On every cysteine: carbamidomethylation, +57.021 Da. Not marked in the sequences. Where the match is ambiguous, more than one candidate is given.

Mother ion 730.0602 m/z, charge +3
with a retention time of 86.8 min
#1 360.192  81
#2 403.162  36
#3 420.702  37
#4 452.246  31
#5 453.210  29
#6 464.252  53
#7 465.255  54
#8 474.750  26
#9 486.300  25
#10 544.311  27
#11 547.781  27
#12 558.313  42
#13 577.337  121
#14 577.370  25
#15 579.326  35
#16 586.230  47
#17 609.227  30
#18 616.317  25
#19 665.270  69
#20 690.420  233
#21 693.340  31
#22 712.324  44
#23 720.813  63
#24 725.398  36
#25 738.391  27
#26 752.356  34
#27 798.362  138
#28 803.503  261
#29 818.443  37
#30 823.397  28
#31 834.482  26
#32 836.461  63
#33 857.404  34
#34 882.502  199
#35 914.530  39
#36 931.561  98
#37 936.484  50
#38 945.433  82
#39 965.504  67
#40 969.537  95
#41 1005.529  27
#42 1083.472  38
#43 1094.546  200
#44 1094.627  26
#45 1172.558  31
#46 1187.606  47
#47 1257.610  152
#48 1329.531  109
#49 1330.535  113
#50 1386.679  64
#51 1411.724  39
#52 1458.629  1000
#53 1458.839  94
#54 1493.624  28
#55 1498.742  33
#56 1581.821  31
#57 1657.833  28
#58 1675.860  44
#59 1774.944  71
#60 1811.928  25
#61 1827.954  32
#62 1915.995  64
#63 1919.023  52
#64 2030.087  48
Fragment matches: 464.252 y4, 577.337 y5 +L, 690.420 y6 +L, 803.503 y7 +L, 931.561 y8 +Q, 1094.627 y9 +Y, 1675.860 y14, 1774.944 y15 +V, 2030.087 y18 +LAA, 836.461 b9, 965.504 b10 +E, 1094.546 b11 +E, 547.781 b11++, 1257.610 b12 +Y, 693.340 b13++ +Q, 1498.742 b14 +L, 1811.928 b17 +LLS, 360.192 y3-NH3, 914.530 y8-NH3, 1827.954 y16-H2O, 818.443 b9-H2O, 453.210 internal-HSVE
Sequence: GTLAAVHSVEEYQLLLSMVK
Conf.: 99%
Modified residues: none
Chemical formula: C98H162N24O30S
Explained intensity: 36%
Cleavages seen: 12 of 19
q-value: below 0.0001
Order taken from the database: G1-T2, L3-A5, H7-V9, M18-K20

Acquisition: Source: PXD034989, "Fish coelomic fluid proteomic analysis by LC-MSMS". Peptides were generated by digestion with trypsin. Acquisition instrument: timsTOF Pro.